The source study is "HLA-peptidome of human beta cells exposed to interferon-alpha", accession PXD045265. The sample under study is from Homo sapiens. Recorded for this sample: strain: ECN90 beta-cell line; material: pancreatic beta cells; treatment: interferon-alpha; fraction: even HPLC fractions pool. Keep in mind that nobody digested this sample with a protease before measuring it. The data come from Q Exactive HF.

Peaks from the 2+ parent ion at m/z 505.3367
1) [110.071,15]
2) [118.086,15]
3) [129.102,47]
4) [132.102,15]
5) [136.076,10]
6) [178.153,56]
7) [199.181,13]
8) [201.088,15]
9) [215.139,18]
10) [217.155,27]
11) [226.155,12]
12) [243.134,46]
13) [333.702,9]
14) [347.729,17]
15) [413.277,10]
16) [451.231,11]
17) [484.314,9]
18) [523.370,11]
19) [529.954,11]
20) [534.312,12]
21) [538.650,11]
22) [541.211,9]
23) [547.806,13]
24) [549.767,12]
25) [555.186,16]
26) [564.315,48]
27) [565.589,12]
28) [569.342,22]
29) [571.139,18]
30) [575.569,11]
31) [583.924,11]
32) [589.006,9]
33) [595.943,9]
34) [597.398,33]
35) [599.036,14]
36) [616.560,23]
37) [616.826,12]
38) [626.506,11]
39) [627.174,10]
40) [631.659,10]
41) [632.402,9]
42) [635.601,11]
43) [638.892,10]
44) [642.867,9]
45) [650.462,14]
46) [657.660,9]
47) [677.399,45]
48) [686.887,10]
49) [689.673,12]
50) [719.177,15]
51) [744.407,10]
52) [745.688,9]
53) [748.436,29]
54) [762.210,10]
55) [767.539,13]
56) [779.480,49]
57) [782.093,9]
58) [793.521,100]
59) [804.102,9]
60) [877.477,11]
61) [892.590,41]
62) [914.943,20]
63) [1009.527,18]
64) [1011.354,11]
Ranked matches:
  LEIKIPVVV (99%)
PTMs: none; Chemical formula: C49H88N10O12; Calculated monoisotopic mass: 1008.6583 Da; Precursor mass error: +0.5 ppm; Share of listed intensity explained: 28%; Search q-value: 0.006; Species: Homo sapiens
Ions assigned:
118.086	y1
217.155	y2
413.277	y4
767.539	y7
243.134	b2
484.314	b4
597.398	b5
347.729	b6^2+
793.521	b7
892.590	b8
215.139	a2